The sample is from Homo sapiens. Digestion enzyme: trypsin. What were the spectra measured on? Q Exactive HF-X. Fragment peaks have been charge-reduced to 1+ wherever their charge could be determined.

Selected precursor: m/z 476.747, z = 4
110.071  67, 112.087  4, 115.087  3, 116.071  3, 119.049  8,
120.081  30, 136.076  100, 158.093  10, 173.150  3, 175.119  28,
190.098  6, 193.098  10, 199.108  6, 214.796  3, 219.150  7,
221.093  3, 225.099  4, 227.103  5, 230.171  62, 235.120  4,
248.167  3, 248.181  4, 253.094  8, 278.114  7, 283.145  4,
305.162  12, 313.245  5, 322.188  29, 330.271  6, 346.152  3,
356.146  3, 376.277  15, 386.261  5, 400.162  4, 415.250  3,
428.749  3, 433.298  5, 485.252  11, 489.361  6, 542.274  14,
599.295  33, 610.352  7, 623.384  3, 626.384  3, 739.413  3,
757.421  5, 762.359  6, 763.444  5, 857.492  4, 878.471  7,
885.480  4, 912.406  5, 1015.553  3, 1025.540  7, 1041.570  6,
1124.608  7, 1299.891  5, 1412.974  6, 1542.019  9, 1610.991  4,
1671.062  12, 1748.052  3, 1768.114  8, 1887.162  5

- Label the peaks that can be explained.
  y1 +R: 175.119
y2 +F: 322.188
y3 +Y: 485.252
y4 +G: 542.274
y5 +G: 599.295
y6 +Y: 762.359
b5 2+: 428.749
b7 +QG: 1041.570
y1-NH3: 158.093
y2-NH3: 305.162
b8-H2O: 1124.608
a2: 219.150
int YG-CO: 193.098
int YG: 221.093
int DH-CO: 225.099
int DH: 253.094
int YGG: 278.114
int FDH: 400.162
int DHK[+229.1629]: 610.352
int HK[+229.1629]Q: 623.384
int FDHK[+229.1629]: 757.421
imm. H: 110.071
imm. R-NH3: 112.087
imm. F: 120.081
imm. Y: 136.076
tag ion: 230.171

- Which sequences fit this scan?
  VFDHK[+229.1629]QGTYGGYFR
Estimated confidence: 0.99